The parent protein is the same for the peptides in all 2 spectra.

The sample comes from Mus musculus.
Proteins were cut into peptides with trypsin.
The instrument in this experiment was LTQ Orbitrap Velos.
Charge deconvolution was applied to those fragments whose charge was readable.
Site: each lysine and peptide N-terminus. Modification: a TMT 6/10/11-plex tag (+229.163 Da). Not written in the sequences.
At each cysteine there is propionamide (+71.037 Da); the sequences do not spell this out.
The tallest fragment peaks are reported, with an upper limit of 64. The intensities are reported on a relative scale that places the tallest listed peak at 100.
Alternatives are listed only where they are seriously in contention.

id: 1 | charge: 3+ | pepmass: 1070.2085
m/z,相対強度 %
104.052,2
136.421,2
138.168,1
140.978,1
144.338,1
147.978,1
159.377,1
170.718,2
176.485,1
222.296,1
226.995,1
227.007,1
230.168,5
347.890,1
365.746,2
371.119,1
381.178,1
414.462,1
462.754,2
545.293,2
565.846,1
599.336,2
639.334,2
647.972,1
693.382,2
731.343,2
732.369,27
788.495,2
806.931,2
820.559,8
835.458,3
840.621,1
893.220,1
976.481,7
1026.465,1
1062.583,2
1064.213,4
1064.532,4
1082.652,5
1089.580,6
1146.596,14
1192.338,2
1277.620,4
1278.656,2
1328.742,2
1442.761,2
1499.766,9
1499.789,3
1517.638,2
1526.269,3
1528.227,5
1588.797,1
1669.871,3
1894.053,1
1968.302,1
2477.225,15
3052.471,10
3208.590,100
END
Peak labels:
820.559 → y3+
1082.652 → y5+
599.336 → y6++
1328.742 → y7+
693.382 → y8++
1442.761 → y9+
1499.789 → y10+
806.931 → y11++
1669.871 → y12+
835.458 → y12++
2477.225 → y19+
732.369 → b5+
976.481 → b7+
1089.580 → b8+
1146.596 → b9+
1277.620 → b10+
1064.213 → precursor-H2O+++
1064.532 → precursor-NH3+++
3208.590 → precursor+
104.052 → imm. M
230.168 → cleaved tag
Rank 1: TGQTDPFLGMMMGLGGGMDFDSKK
Probability: 99%

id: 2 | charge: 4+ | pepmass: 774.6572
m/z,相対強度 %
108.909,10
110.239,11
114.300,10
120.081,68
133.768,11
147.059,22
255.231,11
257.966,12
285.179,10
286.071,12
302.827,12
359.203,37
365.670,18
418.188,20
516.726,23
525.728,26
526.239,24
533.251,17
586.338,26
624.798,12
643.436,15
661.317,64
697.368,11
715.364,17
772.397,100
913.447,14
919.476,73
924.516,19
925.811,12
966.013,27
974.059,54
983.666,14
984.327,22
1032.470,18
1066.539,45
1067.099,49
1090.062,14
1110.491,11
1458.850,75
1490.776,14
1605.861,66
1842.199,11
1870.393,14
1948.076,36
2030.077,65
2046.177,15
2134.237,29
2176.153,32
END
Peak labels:
359.203 → y3+
586.338 → y5+
715.364 → y6+
772.397 → y7+
919.476 → y8+
1066.539 → y9+
697.368 → y12++
1490.776 → y13+
924.516 → y14++
974.059 → y15++
2046.177 → y16+
1067.099 → y17++
533.251 → b2+
661.317 → b3+
1605.861 → b9+
966.013 → b12++
2030.077 → b13+
643.436 → internal SVVK
120.081 → imm. F
Rank 1: CEQCQSVVKPDIVFFGENLPSR
Probability: 99%

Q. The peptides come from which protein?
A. NAD-dependent protein deacetylase sirtuin-2 (Sirt2, Q8VDQ8).

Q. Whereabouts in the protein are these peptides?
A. CEQCQSVVKPDIVFFGENLPSR (221-242), TGQTDPFLGMMMGLGGGMDFDSKK (290-313).

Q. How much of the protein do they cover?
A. A total of 46 of 389 residues (12%).